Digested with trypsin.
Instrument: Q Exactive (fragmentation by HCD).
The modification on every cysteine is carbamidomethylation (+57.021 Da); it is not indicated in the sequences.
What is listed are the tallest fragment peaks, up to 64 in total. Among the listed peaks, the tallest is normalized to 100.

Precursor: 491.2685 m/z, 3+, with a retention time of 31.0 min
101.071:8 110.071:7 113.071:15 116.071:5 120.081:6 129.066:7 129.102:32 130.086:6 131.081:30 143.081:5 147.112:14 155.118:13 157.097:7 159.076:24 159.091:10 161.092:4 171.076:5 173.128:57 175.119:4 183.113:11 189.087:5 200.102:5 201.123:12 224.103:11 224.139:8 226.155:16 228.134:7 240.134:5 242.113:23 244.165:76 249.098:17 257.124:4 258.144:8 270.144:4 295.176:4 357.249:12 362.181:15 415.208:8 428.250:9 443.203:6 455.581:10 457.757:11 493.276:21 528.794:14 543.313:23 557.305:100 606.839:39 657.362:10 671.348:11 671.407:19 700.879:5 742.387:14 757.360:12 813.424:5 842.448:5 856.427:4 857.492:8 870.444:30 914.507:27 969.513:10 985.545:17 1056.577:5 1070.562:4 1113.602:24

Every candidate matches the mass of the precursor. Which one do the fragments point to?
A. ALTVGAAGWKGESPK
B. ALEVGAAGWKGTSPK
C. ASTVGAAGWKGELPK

C: ASTVGAAGWKGELPK. Compare the matched b and y ions: 3 for A, 3 for B and 18 for C.

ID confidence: very strong, 99%
Ions assigned: 101.071 [internal GA-CO]; 129.066 [internal GA]; 129.102 [y1-H2O]; 130.086 [y1-NH3]; 131.081 [a2]; 143.081 [internal AA]; 147.112 [y1]; 157.097 [internal VG]; 159.076 [b2]; 159.091 [Imm-W]; 161.092 [internal ST-CO]; 171.076 [internal ST-H2O]; 173.128 [internal TV-CO]; 183.113 [internal TV-H2O]; 189.087 [internal ST]; 200.102 [internal GAA]; 201.123 [internal TV]; 226.155 [y2-H2O]; 228.134 [internal VGA]; 240.134 [internal TVG-H2O]; 242.113 [b3-H2O]; 244.165 [y2]; 257.124 [internal GAAG]; 258.144 [internal TVG]; 357.249 [y3]; 428.250 [internal KGEL]; 457.757 [y8^2]; 493.276 [y9^2]; 528.794 [y10^2]; 543.313 [y5]; 557.305 [y11^2]; 606.839 [y12^2]; 657.362 [y13^2]; 671.407 [y6]; 700.879 [y14^2]; 857.492 [y7]; 914.507 [y8]; 985.545 [y9]; 1056.577 [y10]; 1113.602 [y11]